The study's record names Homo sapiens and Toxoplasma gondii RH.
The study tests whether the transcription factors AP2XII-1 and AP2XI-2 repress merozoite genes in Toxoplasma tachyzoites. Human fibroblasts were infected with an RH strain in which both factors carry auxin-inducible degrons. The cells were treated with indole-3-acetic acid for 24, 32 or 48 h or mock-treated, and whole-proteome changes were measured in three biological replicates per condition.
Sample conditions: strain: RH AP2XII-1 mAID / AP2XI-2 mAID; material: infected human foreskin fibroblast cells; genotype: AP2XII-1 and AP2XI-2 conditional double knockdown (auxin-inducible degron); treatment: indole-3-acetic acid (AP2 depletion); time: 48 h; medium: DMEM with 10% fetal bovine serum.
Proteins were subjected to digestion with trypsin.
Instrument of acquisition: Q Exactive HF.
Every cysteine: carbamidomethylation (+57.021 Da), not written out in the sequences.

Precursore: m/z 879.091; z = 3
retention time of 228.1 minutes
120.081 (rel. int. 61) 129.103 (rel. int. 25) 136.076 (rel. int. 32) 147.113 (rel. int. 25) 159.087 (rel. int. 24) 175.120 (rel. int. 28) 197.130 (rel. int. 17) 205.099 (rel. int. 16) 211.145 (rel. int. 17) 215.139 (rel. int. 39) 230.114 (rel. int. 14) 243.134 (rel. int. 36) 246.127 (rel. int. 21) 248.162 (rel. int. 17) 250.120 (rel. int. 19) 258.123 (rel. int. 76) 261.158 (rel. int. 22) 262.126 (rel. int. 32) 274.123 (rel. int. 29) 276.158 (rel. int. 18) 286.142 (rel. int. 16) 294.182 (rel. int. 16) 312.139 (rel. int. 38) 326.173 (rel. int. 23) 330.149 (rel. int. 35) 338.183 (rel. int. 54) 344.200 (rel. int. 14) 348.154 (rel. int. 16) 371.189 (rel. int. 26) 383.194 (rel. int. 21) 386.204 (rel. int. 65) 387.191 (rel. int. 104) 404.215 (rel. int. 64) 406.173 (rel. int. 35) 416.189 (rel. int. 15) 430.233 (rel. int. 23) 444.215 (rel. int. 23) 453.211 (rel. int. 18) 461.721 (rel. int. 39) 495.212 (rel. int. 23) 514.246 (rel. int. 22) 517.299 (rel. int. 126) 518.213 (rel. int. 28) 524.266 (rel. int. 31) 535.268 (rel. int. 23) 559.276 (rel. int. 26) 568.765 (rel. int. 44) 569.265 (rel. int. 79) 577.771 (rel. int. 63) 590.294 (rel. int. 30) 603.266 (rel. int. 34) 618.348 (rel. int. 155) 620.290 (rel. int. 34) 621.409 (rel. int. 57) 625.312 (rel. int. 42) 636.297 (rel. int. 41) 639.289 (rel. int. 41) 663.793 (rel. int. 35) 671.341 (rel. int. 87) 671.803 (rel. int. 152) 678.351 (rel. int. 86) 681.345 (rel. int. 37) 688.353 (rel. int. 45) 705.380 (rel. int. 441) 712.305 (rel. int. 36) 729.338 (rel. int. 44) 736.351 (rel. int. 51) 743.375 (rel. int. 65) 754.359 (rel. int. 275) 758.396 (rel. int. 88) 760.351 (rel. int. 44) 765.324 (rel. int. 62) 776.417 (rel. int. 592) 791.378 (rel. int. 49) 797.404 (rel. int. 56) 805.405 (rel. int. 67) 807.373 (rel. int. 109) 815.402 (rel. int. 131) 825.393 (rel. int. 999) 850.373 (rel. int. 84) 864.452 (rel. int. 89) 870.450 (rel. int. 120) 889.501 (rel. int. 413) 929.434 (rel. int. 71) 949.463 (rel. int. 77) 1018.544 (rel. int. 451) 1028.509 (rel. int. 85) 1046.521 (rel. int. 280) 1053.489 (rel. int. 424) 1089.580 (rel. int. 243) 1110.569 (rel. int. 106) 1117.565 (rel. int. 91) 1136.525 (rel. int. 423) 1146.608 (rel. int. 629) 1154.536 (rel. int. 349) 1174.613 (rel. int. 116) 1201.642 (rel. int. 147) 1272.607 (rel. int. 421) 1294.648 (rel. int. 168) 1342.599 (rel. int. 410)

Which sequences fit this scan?
1. CLITHEAPMTMGFGAELASTIQEK | 98%

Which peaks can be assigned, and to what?
120.081 (imm(F)), 129.103 (y1-H2O), 147.113 (y1), 197.130 (internal IT-H2O), 205.099 (internal GF), 215.139 (internal IT), 243.134 (internal EL), 246.127 (a2), 274.123 (b2), 276.158 (y2), 312.139 (internal PMT-H2O), 330.149 (internal PMT), 386.204 (y3-H2O), 387.191 (y3-NH3), 404.215 (y3), 430.233 (internal STIQ), 517.299 (y4), 518.213 (internal PMTMG), 568.765 (b10-H2O^2), 577.771 (b10^2), 618.348 (y5), 625.312 (b5), 671.803 (b12^2), 688.353 (y6-NH3), 705.380 (y6), 736.351 (b6-H2O), 754.359 (b6), 776.417 (y7), 797.404 (a7), 825.393 (b7), 889.501 (y8), 1018.544 (y9), 1053.489 (b9), 1089.580 (y10), 1136.525 (b10-H2O), 1146.608 (y11), 1154.536 (b10), 1342.599 (b12)

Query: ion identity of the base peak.
Identity of m/z 825.393: b7 - the first 7 residues (CLITHEA), charge 1+.